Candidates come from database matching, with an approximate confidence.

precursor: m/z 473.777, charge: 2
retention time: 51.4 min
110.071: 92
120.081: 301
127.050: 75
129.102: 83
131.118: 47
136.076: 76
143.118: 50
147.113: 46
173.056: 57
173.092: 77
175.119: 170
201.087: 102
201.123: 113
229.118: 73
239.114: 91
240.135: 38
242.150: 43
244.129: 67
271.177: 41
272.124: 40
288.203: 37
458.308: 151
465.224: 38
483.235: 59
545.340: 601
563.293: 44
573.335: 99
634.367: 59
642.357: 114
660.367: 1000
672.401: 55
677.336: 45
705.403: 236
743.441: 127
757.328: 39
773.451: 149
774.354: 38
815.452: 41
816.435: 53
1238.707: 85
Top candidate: LQAFIAQR
Confidence: 99%
Mods: none
Molecular formula: C43H71N13O11
Calculated monoisotopic mass: 945.5396 Da
Explained intensity: 33%
Measured neutral mass: 945.539 Da
Ion assignments:
175.119: y1+ +R
634.367: y5+
705.403: y6+ +A
242.150: b2+ +LQ
573.335: b5+ +AFI
816.435: y7-NH3+
545.340: a5+
120.081: F immonium

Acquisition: Protein digestion was performed with trypsin. Spectra from Orbitrap Exploris 480.